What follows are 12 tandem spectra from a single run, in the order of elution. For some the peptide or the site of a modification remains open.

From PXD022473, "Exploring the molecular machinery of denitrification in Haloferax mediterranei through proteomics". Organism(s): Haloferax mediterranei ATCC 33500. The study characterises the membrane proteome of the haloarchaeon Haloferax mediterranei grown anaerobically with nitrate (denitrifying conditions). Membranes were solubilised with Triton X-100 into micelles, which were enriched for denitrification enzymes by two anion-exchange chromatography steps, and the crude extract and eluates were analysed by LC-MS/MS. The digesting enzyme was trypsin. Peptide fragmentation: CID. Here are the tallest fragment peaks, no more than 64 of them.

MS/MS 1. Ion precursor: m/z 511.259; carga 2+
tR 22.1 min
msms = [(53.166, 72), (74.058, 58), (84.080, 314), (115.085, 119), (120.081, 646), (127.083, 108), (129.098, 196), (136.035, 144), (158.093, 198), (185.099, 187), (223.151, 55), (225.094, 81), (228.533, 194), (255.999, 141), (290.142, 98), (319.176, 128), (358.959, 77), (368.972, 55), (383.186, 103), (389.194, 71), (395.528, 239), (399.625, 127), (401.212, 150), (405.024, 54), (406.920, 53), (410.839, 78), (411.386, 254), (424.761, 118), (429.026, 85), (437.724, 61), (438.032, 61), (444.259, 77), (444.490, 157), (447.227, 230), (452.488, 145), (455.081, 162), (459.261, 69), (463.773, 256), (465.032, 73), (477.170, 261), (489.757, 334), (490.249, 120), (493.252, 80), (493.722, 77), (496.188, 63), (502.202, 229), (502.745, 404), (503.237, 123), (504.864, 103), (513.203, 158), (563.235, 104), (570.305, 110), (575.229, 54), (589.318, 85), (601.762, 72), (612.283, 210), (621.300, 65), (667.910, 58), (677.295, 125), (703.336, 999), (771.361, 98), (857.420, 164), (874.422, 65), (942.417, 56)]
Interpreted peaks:
m/z 459.261: y4
m/z 703.336: y6
m/z 874.422: y7
m/z 437.724: y7++
m/z 319.176: b2
m/z 563.235: b4
m/z 677.295: b5
m/z 158.093: y1-NH3
m/z 570.305: y5-H2O
m/z 857.420: y7-NH3
m/z 502.745: precursor-NH3++
m/z 120.081: imm. F
Suggested sequence: FK(carb)DENAVR (probable)
Elemental formula: C43H68N14O15
Order taken from the database: D3-E4, A6-R8

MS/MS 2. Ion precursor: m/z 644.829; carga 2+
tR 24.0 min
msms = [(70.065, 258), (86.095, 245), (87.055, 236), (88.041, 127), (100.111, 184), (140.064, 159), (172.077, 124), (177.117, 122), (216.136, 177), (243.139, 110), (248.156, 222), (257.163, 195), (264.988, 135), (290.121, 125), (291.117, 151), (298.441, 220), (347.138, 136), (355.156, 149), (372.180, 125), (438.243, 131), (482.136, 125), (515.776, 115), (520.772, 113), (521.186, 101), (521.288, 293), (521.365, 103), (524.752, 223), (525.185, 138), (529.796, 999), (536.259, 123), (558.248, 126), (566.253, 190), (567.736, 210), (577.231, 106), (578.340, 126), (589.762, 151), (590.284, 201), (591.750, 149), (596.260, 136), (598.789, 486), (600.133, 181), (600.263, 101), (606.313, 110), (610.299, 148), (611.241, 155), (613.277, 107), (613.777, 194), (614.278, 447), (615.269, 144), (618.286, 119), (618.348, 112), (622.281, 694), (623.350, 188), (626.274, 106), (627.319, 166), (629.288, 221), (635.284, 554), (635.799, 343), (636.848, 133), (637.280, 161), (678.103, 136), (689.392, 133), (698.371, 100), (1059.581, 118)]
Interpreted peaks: -
Suggested sequence: no peptide assigned

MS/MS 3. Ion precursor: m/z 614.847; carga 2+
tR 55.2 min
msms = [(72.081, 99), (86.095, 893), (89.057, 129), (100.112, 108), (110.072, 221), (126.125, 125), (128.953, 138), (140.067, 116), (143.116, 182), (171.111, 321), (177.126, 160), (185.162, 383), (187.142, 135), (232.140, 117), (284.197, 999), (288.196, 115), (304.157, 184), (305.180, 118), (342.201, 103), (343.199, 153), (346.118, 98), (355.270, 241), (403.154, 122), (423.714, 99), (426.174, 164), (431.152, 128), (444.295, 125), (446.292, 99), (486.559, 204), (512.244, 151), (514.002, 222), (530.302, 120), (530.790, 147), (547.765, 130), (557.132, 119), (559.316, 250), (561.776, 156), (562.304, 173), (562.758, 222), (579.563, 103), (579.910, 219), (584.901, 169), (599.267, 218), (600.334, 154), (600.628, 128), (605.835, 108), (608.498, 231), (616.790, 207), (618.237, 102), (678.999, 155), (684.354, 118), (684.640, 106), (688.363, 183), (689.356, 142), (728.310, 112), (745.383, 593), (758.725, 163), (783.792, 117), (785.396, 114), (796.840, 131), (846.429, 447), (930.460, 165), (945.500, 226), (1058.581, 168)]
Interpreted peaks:
m/z 444.295: y4
m/z 559.316: y5
m/z 688.363: y6
m/z 745.383: y7
m/z 846.429: y8
m/z 423.714: y8++
m/z 945.500: y9
m/z 1058.581: y10
m/z 171.111: b2
m/z 284.197: b3
m/z 785.396: b8
m/z 143.116: a2
m/z 605.835: precursor-H2O++
m/z 72.081: imm. V
m/z 86.095: imm. L/I
Suggested sequence: VALVTGEN(deam)GVLR (secure)
Elemental formula: C53H93N15O18
Order taken from the database: V1-A2, G9-R12

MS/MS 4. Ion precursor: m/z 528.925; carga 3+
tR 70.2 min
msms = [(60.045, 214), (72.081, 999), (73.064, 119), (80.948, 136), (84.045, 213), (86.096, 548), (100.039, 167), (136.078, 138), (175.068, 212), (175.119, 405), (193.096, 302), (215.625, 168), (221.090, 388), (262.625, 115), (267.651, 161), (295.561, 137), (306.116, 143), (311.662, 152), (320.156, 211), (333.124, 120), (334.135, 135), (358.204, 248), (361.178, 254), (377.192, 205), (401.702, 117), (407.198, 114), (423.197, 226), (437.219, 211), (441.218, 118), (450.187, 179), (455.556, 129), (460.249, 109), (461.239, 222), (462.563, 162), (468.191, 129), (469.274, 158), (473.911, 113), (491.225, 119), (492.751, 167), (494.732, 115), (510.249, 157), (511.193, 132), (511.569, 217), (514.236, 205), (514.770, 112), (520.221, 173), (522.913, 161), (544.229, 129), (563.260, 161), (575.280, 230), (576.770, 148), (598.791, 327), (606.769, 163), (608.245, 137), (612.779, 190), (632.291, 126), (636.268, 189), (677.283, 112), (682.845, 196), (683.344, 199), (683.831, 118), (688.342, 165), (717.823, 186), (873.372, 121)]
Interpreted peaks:
m/z 175.119: y1
m/z 361.178: y3
m/z 460.249: y4
m/z 575.280: y5
m/z 520.221: y9++
m/z 576.770: y10++
m/z 682.845: y12++
m/z 221.090: b2
m/z 320.156: b3
m/z 193.096: a2
m/z 522.913: precursor-H2O+++
m/z 72.081: imm. V
m/z 84.045: imm. E-H2O
m/z 86.096: imm. L/I
m/z 136.078: imm. Y
m/z 683.344: y12++ iso1
Suggested sequence: GYVIIVPETDVGER with a calcium ion in place of two protons (+37.947 Da); the site is not settled (probable)

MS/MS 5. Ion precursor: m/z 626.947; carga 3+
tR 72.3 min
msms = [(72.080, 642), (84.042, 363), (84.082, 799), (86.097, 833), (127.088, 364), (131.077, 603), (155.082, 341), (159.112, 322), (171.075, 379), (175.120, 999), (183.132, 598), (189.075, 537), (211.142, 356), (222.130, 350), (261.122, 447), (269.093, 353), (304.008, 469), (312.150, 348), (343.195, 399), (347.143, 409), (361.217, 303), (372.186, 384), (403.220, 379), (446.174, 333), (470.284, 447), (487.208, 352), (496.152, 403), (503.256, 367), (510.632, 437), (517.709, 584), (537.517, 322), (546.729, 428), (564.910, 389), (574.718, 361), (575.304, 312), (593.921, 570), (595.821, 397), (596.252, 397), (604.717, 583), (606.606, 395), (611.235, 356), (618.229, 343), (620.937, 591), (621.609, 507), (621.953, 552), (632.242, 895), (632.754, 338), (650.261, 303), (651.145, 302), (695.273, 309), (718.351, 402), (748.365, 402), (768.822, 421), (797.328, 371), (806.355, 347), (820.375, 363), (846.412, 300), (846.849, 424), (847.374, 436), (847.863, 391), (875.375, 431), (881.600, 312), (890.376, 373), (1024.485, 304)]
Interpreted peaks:
m/z 175.120: y1
m/z 503.256: y4
m/z 846.412: y7
m/z 695.273: y12++
m/z 768.822: y13++
m/z 797.328: y14++
m/z 846.849: y15++
m/z 564.910: y15+++
m/z 890.376: y16++
m/z 593.921: y16+++
m/z 343.195: b4
m/z 159.112: a2
m/z 620.937: precursor-H2O+++
m/z 72.080: imm. V
m/z 86.097: imm. L/I
Suggested sequence: VSVGFGIGYDDDIEQAR and a calcium ion in place of two protons (+37.947 Da), position not fixed by the fragments (probable)

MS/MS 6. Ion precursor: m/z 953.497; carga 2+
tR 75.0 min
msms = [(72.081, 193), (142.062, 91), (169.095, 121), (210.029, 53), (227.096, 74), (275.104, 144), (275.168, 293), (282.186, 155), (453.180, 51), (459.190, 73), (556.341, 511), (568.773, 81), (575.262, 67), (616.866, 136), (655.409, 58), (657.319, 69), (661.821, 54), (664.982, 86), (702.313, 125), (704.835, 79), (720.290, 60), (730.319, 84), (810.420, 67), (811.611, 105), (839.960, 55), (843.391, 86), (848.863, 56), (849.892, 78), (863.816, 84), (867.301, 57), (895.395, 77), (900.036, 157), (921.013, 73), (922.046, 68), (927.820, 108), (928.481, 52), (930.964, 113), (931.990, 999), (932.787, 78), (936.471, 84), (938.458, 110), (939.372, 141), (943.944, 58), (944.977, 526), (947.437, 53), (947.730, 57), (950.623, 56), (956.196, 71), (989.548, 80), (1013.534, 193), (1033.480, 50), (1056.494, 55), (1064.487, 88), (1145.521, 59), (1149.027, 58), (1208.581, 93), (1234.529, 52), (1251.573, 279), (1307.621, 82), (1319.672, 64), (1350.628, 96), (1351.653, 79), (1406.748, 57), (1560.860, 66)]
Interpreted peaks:
m/z 275.168: y2
m/z 556.341: y5
m/z 655.409: y6
m/z 568.773: b9++
m/z 1251.573: b10
m/z 1350.628: b11
m/z 730.319: b6-NH3
m/z 1234.529: b10-NH3
m/z 944.977: precursor-NH3++
m/z 72.081: imm. V
Suggested sequence: NDRDFVK(carb)AFDVPAIQK (outside chance)

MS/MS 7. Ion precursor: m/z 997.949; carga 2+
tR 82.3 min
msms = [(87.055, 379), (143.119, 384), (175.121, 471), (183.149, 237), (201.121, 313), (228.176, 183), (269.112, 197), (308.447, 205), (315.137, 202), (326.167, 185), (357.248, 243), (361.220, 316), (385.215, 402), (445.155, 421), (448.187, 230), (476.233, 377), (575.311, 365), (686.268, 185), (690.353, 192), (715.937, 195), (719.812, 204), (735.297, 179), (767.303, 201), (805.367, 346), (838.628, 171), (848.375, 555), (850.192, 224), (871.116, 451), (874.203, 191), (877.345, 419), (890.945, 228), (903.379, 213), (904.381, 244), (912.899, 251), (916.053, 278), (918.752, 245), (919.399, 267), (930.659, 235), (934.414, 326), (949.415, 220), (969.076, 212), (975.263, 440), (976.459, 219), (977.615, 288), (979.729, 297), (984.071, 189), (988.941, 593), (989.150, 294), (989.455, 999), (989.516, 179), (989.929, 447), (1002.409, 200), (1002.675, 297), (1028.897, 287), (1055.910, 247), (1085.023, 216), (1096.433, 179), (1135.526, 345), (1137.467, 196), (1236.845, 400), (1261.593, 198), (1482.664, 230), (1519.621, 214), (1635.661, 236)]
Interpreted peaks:
m/z 175.121: y1
m/z 361.220: y3
m/z 575.311: y5
m/z 690.353: y6
m/z 805.367: y7
m/z 1261.593: y11
m/z 912.899: y16++
m/z 1519.621: b14
m/z 903.379: y8-NH3
m/z 904.381: y16-NH3++
m/z 143.119: a2
m/z 988.941: precursor-H2O++
m/z 445.155: int DDDV
Suggested sequence: AVEPLADVLEDDDVDSVR plus a calcium ion in place of two protons (+37.947 Da), site not determined (uncertain)

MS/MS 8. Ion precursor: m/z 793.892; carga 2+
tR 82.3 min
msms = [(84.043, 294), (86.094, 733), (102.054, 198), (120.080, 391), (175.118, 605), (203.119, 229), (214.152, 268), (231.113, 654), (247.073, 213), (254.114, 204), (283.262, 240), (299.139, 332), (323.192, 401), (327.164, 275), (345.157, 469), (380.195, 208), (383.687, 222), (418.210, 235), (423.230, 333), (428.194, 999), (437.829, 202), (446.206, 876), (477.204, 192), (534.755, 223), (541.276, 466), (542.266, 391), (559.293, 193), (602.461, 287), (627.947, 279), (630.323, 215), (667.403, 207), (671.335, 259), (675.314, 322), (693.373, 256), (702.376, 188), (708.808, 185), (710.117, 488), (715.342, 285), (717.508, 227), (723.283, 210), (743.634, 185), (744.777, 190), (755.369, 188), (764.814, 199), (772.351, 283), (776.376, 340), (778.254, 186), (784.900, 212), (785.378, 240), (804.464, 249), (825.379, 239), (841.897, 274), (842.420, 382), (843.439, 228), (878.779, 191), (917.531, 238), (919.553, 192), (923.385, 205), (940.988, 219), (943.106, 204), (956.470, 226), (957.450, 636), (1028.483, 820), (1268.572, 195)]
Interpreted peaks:
m/z 175.118: y1
m/z 423.230: y3
m/z 755.369: y6
m/z 842.420: y7
m/z 957.450: y8
m/z 1028.483: y9
m/z 231.113: b2
m/z 345.157: b3
m/z 446.206: b4
m/z 559.293: b5
m/z 630.323: b6
m/z 825.379: y7-NH3
m/z 428.194: b4-H2O
m/z 541.276: b5-H2O
m/z 542.266: b5-NH3
m/z 203.119: a2
m/z 418.210: a4
m/z 785.378: precursor-NH3++
m/z 86.094: imm. L/I
m/z 120.080: imm. F
Suggested sequence: (+26)-FGNTLADSGFQTFR (probable)
Order taken from the database: F1-G2, G9-Q11, T12-F13

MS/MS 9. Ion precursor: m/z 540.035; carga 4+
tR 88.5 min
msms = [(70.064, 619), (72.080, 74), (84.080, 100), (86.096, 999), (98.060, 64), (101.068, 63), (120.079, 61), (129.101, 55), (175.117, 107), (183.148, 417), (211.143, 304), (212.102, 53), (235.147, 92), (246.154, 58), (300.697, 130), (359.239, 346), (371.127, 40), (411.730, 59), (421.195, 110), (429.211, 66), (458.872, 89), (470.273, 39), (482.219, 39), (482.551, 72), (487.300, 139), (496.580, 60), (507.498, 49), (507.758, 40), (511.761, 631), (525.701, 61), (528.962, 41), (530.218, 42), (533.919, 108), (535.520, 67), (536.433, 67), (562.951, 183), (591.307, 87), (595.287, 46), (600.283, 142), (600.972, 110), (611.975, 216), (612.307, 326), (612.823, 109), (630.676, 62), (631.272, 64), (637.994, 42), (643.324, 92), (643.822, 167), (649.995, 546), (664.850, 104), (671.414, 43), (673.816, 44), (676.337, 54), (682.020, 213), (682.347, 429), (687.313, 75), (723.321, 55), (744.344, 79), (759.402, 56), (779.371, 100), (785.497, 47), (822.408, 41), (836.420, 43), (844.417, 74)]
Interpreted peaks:
m/z 175.117: y1
m/z 246.154: y2
m/z 359.239: y3
m/z 487.300: y4
m/z 300.697: y5++
m/z 671.414: y6
m/z 643.324: y11++
m/z 429.211: y11+++
m/z 562.951: y16+++
m/z 611.975: y17+++
m/z 682.020: y19+++
m/z 511.761: y19++++
m/z 211.143: b2
m/z 759.402: b8
m/z 687.313: b13++
m/z 779.371: b15++
m/z 470.273: y4-NH3
m/z 183.148: a2
m/z 70.064: imm. P
m/z 86.096: imm. L/I
m/z 120.079: imm. F
m/z 612.307: y17+++ iso1
Suggested sequence: LPIFSGSGLPHNDLALQIAR with a calcium ion in place of two protons (+37.947 Da) (unlocalised) (probable)

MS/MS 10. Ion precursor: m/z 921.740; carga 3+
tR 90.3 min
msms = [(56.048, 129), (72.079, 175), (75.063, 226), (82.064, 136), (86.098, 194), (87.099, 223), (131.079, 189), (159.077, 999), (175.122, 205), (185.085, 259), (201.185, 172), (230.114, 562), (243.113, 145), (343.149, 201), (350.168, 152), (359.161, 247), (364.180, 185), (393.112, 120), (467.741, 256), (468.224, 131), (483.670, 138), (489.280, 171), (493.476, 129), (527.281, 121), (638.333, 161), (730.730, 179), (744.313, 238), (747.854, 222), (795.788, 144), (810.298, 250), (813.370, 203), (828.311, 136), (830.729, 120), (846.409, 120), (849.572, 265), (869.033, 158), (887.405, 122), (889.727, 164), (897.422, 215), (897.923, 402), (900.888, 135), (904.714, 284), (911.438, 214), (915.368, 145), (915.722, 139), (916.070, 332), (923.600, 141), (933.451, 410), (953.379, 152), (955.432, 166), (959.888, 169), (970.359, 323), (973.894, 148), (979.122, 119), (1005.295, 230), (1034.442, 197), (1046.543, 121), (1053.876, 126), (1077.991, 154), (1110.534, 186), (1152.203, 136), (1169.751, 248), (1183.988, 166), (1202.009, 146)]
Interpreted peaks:
m/z 175.122: y1
m/z 933.451: y8
m/z 1046.543: y9
m/z 897.422: y16++
m/z 1202.009: y21++
m/z 159.077: b2
m/z 230.114: b3
m/z 970.359: b9
m/z 343.149: b4-H2O
m/z 131.079: a2
m/z 915.722: precursor-H2O+++
m/z 916.070: precursor-NH3+++
m/z 72.079: imm. V
m/z 86.098: imm. L/I
m/z 897.923: y16++ iso1
Suggested sequence: SAAMDELVDEGAFDEVLSDKDAIER, carrying a calcium ion in place of two protons (+37.947 Da) at an undetermined site (uncertain)

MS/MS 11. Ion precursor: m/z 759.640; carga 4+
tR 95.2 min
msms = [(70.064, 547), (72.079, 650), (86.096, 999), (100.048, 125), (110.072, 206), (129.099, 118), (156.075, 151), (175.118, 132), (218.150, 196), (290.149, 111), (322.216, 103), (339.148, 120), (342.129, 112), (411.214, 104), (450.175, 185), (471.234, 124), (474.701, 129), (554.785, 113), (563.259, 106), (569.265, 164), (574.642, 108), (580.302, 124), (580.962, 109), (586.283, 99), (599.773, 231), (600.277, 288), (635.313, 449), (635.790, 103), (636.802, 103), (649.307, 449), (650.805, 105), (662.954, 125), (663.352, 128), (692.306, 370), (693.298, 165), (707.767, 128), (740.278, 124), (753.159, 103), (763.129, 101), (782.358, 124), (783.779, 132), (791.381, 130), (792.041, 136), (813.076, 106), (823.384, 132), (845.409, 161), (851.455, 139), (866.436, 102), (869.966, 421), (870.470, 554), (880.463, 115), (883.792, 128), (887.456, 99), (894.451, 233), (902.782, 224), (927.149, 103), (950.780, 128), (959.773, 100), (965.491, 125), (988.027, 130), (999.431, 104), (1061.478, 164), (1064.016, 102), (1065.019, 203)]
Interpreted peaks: -
Suggested sequence: unknown

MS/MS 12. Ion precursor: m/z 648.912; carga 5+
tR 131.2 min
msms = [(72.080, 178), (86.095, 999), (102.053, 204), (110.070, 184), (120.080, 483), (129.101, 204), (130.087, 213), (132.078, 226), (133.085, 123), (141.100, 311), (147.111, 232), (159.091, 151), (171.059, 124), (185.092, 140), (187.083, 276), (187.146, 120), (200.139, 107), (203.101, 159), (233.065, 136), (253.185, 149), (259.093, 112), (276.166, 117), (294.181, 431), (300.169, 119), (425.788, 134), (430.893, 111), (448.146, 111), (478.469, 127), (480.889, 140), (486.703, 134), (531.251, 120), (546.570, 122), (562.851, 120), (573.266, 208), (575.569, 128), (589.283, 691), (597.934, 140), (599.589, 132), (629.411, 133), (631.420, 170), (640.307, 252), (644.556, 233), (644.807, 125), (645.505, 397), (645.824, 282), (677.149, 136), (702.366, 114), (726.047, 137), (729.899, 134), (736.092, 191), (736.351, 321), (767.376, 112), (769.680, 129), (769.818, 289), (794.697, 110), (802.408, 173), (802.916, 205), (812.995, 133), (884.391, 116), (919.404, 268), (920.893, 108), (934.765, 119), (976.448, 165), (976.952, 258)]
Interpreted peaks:
m/z 147.111: y1
m/z 294.181: y2
m/z 589.283: y9++
m/z 645.824: y10++
m/z 702.366: y11++
m/z 802.408: y13++
m/z 300.169: b2
m/z 919.404: b15++
m/z 129.101: y1-H2O
m/z 130.087: y1-NH3
m/z 645.505: precursor-NH3^5
m/z 86.095: imm. L/I
m/z 102.053: imm. E
m/z 110.070: imm. H
m/z 120.080: imm. F
m/z 159.091: imm. W
m/z 802.916: y13++ iso1
Suggested sequence: LWYDLLEELGHTEAELIWERPADEFK plus a calcium ion in place of two protons (+37.947 Da), site not determined (uncertain)